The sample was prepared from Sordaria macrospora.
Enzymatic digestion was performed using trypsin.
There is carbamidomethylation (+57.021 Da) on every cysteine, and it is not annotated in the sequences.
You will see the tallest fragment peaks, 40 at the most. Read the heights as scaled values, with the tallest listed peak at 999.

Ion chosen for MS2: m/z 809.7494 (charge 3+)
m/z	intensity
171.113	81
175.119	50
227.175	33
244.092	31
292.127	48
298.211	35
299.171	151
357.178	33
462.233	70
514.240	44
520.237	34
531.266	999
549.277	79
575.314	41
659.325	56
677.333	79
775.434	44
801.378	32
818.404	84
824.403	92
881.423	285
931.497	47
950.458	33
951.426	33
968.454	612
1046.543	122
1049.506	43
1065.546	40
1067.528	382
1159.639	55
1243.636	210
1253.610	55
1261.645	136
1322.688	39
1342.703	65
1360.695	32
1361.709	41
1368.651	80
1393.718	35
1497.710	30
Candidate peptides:
1. AVQYLNEIKDSVVSGFQW[Oxidation]ATR	70%
2. something else	30%
Assignments:
171.113	b2
175.119	y1
244.092	internal NE
292.127	internal QY
299.171	b3
357.178	internal LNE
462.233	b4
520.237	internal YLNE
531.266	y4-H2O
549.277	y4
575.314	b5
659.325	y5-H2O
677.333	y5
801.378	b7-NH3
818.404	b7
824.403	y6
881.423	y7
931.497	b8
950.458	y8-H2O
951.426	y8-NH3
968.454	y8
1049.506	y9-H2O
1067.528	y9
1243.636	b11-H2O
1253.610	y11
1261.645	b11
1342.703	b12-H2O
1360.695	b12
1361.709	b12+i
1368.651	y12